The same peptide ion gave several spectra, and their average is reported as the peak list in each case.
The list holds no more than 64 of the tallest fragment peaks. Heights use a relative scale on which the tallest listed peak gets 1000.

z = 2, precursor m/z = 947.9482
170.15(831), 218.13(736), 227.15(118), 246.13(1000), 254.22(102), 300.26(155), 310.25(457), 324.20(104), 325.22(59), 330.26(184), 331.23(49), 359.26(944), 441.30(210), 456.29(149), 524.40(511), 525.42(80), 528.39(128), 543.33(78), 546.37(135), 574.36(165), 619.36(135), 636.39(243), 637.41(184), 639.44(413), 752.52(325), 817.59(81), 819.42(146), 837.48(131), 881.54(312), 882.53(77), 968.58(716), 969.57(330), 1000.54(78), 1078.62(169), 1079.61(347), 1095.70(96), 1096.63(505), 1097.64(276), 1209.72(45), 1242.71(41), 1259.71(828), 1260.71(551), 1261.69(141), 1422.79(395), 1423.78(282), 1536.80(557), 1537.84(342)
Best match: NMLNYYQSEIDTIYK - near certain, 99%
Elemental formula: C85H127N19O28S
Calculated monoisotopic mass: 1893.8819 Da
Intensity explained: 78%
Backbone bonds with an ion: 11 of 14
Stretches of unproven order: N1-M2, T12-I13, Y14-K15
Assigned peaks:
218.13  a2
246.13  b2
310.25  y2
359.26  b3
441.30  y7++
456.29  b4-NH3
524.40  y4
525.42  y4 isotope
619.36  b5-NH3
636.39  b5
639.44  y5
752.52  y6
881.54  y7
882.53  y7 isotope
968.58  y8
969.57  y8 isotope
1078.62  y9-H2O
1079.61  y9-NH3
1096.63  y9
1097.64  y9 isotope
1242.71  y10-NH3
1259.71  y10
1260.71  y10 isotope
1422.79  y11
1423.78  y11 isotope
1536.80  y12
1537.84  y12 isotope

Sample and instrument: Species: Zea mays. Fragmented using HCD. Fragment tolerance: 0.5 m/z.